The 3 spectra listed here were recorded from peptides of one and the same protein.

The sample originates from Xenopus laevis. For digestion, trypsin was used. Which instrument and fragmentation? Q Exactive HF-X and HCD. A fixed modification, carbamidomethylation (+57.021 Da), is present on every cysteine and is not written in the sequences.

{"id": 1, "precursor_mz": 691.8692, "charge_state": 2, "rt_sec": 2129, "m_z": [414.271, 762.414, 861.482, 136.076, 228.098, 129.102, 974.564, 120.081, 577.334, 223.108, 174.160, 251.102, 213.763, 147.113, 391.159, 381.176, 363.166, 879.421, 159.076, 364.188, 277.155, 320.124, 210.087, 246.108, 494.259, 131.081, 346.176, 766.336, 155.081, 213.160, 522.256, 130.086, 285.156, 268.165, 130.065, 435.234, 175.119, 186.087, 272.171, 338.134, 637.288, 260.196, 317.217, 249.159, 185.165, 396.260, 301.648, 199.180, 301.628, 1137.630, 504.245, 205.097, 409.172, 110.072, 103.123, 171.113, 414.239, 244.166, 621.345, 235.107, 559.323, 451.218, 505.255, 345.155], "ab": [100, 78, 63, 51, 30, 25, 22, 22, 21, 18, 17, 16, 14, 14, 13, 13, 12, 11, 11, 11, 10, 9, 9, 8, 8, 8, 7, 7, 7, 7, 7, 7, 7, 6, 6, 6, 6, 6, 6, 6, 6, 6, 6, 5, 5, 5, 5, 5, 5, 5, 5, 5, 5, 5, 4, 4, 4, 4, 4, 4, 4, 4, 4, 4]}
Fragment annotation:
147.11: y1 +K
260.20: y2 +L
317.22: y3 +G
414.27: y4 +P
577.33: y5 +Y
762.41: y7 +GQ
861.48: y8 +V
974.56: y9 +L
1137.63: y10 +Y
159.08: b2 +AS
246.11: b3 +S
409.17: b4 +Y
522.26: b5 +L
129.10: y1-H2O
130.09: y1-NH3
396.26: y4-H2O
228.10: b3-H2O
391.16: b4-H2O
504.25: b5-H2O
131.08: a2
381.18: a4
494.26: a5
155.08: internal-PG
171.11: internal-GL
185.17: internal-LV-CO
186.09: internal-GQ
213.16: internal-LV
223.11: internal-SY-CO
249.16: internal-YL-CO
251.10: internal-SY
268.17: internal-PGL
277.16: internal-YL
285.16: internal-VGQ
320.12: internal-SSY-H2O
338.13: internal-SSY
346.18: internal-SYL-H2O
364.19: internal-SYL
451.22: internal-SSYL
136.08: imm(Y)
Peptide candidates:
#1 ASSYLVGQYPGLK, near certain

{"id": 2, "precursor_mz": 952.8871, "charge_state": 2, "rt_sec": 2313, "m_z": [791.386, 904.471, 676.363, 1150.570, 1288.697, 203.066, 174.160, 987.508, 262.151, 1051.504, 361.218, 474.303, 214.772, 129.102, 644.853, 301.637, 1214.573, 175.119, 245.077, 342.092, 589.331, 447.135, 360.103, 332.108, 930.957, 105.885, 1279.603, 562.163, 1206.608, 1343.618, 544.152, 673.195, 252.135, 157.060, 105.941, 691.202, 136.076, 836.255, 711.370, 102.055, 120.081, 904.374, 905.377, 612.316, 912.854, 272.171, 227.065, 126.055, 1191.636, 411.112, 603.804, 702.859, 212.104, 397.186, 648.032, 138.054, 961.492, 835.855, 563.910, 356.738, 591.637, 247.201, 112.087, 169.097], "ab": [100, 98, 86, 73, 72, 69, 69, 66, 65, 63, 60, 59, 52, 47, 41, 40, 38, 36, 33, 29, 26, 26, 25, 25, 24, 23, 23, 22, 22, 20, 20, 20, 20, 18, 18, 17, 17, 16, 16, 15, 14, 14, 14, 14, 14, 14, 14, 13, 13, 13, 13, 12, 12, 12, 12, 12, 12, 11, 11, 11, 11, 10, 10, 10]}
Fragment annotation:
175.12: y1 +R
262.15: y2 +S
361.22: y3 +V
474.30: y4 +I
589.33: y5 +D
676.36: y6 +S
791.39: y7 +D
904.47: y8 +L
1051.50: y9 +M[+15.9949]
1214.57: y10 +Y
1343.62: y11 +E
203.07: b2 +SD
332.11: b3 +E
447.14: b4 +D
562.16: b5 +D
691.20: b6 +E
987.51: y9-CH4SO
1150.57: y10-CH4SO
544.15: b5-H2O
673.20: b6-H2O
836.26: b7-H2O
227.07: internal-DE-H2O
245.08: internal-DE
342.09: internal-DED-H2O
360.10: internal-DED
102.06: imm(E)
112.09: imm(R-NH3)
136.08: imm(Y)
Peptide candidates:
#1 SDEDDEYM[+15.9949]LDSDIVSR, near certain

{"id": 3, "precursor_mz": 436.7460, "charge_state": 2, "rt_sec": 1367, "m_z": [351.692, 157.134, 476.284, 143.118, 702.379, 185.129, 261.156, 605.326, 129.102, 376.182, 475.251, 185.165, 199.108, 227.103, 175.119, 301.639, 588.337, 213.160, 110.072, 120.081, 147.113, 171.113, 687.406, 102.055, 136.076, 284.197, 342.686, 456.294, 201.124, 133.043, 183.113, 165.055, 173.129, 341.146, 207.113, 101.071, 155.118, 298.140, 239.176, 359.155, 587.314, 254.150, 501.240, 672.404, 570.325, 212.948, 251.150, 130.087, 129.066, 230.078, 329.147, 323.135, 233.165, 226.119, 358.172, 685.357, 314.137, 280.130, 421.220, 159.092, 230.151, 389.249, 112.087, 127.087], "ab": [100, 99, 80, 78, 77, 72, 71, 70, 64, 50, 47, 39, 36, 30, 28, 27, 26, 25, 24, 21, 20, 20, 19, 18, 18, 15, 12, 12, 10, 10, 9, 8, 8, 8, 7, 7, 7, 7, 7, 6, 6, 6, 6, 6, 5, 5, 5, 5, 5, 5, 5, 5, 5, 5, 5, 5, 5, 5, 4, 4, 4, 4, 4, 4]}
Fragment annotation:
175.12: y1 +R
389.25: y3 +LT
476.28: y4 +S
605.33: y5 +E
702.38: y6 +P
351.69: y6^2
171.11: b2 +GI
587.31: y5-H2O
685.36: y6-NH3
342.69: y6-H2O^2
143.12: a2
314.14: internal-PES
102.06: imm(E)
112.09: imm(R-NH3)
Peptide candidates:
#1 GIPESLTR, near certain

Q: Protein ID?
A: Complement C3 (c3.L, A0A1L8H349).